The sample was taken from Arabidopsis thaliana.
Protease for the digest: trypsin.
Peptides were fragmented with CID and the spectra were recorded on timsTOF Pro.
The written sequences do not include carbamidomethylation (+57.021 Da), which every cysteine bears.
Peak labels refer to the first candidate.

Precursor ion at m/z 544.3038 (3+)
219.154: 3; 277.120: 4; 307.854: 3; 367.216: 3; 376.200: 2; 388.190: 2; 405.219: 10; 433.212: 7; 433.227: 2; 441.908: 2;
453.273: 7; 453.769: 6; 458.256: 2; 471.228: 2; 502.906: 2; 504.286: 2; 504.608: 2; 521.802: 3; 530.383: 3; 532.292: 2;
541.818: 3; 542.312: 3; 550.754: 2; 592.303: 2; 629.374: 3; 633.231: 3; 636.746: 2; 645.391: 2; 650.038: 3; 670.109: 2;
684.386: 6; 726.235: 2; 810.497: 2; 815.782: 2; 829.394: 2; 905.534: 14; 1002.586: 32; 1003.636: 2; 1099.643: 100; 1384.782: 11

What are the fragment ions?
y9 1099.643; y8 1002.586; y7 905.534; y12 1384.782; a4 405.219; b4 433.212; y7²⁺ 453.273; y12-NH3²⁺ 684.386; int(FE) 277.120; y9-NH3²⁺ 541.818; a2 219.154; y4 530.383; a5 504.286; b5 532.292

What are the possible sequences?
VFEGVPPPYDKVKR
Match confidence: 99%
Alternatives: none found

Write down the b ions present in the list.
b4 and b5.